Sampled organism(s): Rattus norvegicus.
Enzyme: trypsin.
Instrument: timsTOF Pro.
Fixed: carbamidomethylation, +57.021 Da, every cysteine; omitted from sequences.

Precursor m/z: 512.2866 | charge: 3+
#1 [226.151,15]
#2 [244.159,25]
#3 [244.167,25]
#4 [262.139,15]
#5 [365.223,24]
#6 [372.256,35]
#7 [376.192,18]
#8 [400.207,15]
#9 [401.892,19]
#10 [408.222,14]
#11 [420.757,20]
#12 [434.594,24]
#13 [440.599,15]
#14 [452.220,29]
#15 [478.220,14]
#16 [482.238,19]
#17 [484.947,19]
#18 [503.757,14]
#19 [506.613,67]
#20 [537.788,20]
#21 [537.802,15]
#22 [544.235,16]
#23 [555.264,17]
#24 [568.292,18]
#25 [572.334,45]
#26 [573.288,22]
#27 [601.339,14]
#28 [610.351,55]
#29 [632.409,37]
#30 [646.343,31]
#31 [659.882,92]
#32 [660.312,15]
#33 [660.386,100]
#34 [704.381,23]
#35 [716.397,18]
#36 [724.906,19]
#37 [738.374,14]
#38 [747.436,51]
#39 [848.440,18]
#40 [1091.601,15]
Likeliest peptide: SEVKESKDFIKPK
Est. probability: 99%
Also possible: n/a
Modified residues: none | Molecular formula: C69H115N17O22 | Monoisotopic mass: 1533.8403 Da | Precursor mass error: -1.5 ppm | Share of listed intensity explained: 60% | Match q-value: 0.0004 | Taxon: Rattus norvegicus | Observed mass: 1533.838 Da
Annotation:
244.17 y2
365.22 y6-18^2
372.26 y3
452.22 b8^2
506.61 prec-17^3
537.80 y9-17^2
555.26 b5-18
573.29 b5
601.34 y10-18^2
610.35 y10^2
632.41 y5
646.34 b11^2
659.88 y11^2
660.31 b6
660.39 y11^2 iso1
747.44 y6
1091.60 y9